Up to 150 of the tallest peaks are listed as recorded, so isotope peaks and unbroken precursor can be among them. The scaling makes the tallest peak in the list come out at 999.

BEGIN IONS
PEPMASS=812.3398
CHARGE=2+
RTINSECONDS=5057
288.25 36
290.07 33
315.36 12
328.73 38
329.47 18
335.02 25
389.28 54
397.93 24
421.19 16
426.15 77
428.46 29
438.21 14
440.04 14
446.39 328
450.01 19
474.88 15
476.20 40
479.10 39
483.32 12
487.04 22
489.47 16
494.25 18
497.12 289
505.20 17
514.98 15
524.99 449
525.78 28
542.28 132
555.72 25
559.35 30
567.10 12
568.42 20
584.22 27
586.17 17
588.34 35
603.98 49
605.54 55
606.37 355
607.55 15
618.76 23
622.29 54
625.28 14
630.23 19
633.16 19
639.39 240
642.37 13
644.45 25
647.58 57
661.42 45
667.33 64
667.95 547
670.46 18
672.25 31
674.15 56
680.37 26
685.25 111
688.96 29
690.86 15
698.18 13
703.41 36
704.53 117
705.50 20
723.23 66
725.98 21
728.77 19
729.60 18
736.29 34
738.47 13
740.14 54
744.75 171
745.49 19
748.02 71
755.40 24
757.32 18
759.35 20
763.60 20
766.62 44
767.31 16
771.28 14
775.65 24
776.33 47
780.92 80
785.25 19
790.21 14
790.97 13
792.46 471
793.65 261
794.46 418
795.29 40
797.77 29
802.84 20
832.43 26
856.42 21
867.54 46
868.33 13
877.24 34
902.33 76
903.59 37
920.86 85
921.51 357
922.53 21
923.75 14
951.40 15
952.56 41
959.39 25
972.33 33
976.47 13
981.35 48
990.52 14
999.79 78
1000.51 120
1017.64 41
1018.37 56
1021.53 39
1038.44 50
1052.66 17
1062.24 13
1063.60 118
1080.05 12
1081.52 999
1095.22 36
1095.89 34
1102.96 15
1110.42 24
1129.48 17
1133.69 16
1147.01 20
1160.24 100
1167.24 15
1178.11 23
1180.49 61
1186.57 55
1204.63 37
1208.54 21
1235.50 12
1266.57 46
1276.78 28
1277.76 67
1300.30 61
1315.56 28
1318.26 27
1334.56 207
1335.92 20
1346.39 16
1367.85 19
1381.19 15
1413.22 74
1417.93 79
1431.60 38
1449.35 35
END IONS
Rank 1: EC[+57.0215]GPVC[+57.0215]EWC[+57.0215]GTLR (99%)
PTMs: carbamidomethylation on C2, carbamidomethylation on C6 and carbamidomethylation on C9
Molecular formula: C66H102N20O22S3
Intensity explained: 47%
Backbone bonds with an ion: 10 of 12
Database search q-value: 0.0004
Protein match: TIL domain-containing protein (TNCV_4989841, A0A8X7BHG1)
Location: 113-125
Species: Trichonephila clavipes
Peak assignments:
ion	m/z
y8	1081.52
y11^2	667.95
y6	792.46
y7	921.51
y5	606.37
y4	446.39
y6+i	793.65
y10^2	639.39
y11	1334.56
b8-H2O	1000.51
y8-H2O	1063.60
b6-H2O	685.25
b4-H2O	426.15
y9	1180.49
b8	1018.37
y3	389.28
b12-H2O	1431.60
b6	703.41
y2	288.25
y5-H2O	588.34
b2	290.07
b7	832.43
y7+i	922.53
y5+i	607.55

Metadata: The sample under study is from Trichonephila clavipes. Sample details: material: dragline silk. Enzyme used for proteolysis: trypsin. Instrument used: LTQ Orbitrap. Expect fragment mass errors of up to 0.5 m/z.